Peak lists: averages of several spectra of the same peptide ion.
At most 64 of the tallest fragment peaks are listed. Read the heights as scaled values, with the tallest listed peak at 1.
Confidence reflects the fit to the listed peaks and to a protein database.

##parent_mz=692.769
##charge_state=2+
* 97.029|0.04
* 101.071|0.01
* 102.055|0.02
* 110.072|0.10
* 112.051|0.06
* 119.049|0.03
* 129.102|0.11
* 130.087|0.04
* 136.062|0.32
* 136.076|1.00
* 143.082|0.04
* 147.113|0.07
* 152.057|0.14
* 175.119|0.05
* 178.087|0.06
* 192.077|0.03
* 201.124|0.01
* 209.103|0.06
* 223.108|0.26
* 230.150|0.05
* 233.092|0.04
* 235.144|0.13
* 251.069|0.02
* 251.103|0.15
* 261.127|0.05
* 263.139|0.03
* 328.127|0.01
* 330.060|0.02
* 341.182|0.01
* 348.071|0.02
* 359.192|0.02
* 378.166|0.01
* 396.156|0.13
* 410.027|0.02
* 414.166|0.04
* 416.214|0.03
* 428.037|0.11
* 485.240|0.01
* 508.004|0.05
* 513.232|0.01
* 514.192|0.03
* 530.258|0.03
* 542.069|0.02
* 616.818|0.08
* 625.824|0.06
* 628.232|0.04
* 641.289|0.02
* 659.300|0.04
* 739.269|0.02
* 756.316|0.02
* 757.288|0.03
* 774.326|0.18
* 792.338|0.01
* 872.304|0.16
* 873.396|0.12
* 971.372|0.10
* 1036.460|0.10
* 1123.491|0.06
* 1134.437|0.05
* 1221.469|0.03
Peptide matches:
* YSYVDENGET[Phospho]K	high, 99%
Modifications: phosphorylation on T10; Formula: C56H82N13O26P; Share of listed intensity explained: 67%; Bonds covered: 8 of 10; Organism: Escherichia coli
Ions assigned:
- 147.113: y1
- 328.127: y2
- 514.192: y4
- 628.232: y5
- 872.304: y7
- 971.372: y8
- 1134.437: y9
- 1221.469: y10
- 251.103: b2
- 414.166: b3
- 513.232: b4
- 129.102: y1-H2O
- 130.087: y1-NH3
- 230.150: y2-H3PO4
- 359.192: y3-H3PO4
- 416.214: y4-H3PO4
- 530.258: y5-H3PO4
- 659.300: y6-H3PO4
- 774.326: y7-H3PO4
- 873.396: y8-H3PO4
- 1036.460: y9-H3PO4
- 1123.491: y10-H3PO4
- 233.092: b2-H2O
- 396.156: b3-H2O
- 223.108: a2
- 485.240: a4
- 235.144: internal-YV-CO
- 263.139: internal-YV
- 378.166: internal-YVD
- 102.055: Imm-E
- 136.076: Imm-Y

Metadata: The sample was sourced from Escherichia coli. Peptide fragmentation: HCD.